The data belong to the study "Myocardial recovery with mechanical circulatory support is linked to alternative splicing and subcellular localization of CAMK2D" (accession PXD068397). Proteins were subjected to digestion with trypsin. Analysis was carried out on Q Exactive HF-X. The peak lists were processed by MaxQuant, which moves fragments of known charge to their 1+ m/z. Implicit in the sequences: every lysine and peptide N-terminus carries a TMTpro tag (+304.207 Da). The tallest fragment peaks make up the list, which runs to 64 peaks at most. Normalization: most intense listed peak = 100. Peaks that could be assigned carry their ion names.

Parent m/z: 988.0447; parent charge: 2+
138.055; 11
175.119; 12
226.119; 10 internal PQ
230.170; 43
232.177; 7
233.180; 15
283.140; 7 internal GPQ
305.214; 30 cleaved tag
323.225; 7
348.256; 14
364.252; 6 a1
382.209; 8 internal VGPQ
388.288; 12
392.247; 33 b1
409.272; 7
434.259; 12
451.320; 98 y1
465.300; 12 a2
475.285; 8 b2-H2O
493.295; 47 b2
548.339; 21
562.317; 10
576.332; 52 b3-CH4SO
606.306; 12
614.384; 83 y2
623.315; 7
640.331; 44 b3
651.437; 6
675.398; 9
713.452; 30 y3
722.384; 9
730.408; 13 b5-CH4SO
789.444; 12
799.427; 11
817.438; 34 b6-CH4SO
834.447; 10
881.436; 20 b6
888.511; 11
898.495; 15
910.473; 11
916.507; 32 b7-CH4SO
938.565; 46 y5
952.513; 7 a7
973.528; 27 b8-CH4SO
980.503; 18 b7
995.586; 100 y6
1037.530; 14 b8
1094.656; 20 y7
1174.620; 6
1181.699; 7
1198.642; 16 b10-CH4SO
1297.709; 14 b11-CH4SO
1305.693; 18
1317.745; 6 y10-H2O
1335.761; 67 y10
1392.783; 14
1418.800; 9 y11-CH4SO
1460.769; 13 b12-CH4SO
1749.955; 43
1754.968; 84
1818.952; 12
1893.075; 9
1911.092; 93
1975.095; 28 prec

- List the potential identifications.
  STM(ox)PGSVGPQVYK
How sure: 99%

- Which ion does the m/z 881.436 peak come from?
  Peak at m/z 881.436, assigned b6: the first 6 residues (STMPGS), charge 1+.

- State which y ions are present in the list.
  y1, y2, y3, y5, y6, y7 and y10.